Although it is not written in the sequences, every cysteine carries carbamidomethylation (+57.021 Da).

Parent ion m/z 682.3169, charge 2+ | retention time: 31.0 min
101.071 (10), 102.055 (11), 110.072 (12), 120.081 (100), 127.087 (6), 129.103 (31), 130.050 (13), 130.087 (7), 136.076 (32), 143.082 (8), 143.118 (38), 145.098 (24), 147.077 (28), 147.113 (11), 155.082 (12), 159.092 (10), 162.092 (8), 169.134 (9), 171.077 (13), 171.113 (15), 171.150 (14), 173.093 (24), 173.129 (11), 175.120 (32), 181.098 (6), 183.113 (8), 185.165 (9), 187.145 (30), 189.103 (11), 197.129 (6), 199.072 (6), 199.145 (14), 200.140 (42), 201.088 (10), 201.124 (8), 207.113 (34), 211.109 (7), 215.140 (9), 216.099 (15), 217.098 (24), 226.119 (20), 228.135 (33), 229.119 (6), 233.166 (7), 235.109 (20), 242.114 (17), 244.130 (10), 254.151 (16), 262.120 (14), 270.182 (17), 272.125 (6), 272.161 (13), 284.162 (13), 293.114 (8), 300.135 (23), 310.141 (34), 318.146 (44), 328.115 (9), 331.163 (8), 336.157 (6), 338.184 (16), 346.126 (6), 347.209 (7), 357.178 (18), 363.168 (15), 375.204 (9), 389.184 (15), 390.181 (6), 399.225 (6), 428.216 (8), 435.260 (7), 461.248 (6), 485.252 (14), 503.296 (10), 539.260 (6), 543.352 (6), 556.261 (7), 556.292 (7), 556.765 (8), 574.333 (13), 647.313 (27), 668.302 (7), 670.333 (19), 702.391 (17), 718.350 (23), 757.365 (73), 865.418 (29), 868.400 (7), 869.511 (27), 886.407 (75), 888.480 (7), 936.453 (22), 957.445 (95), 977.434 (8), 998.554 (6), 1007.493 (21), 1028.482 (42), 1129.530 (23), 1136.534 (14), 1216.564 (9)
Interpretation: FSTAAESNAFYR
Confidence: 99%
Alternatives: none in contention
Molecular formula: C61H86N16O20 | Share of listed intensity explained: 43% | Observed mass: 1362.619 Da | Termini: one end was not made by the enzyme | Residues the ladder does not order: none
Assigned peaks: 102.06 Imm-E, 120.08 Imm-F, 136.08 Imm-Y, 175.12 y1, 207.11 a2, 217.10 b2-18, 226.12 internal TAA-18, 235.11 b2, 244.13 internal TAA, 272.13 internal AAE, 318.15 b3-18, 331.16 internal STAA, 336.16 b3, 338.18 y2, 389.18 b4-18, 485.25 y3, 539.26 y4-17, 556.26 y10-18^2+, 556.29 y4, 556.77 y10-18^2+ isotope, 670.33 y5, 757.37 y6, 868.40 y7-18, 886.41 y7, 957.45 y8, 1028.48 y9, 1129.53 y10, 1216.56 y11

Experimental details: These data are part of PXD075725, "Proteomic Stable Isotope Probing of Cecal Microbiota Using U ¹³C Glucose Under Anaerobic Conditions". Experimental condition: organism: mouse cecal microbiota; treatment: 100% U-13C glucose labelling; medium: deoxygenated M9 medium with 0.3 g/L sodium thioglycolate; setting: anaerobic incubation. The proteins had been digested by trypsin. Instrument: Orbitrap Fusion Lumos, HCD.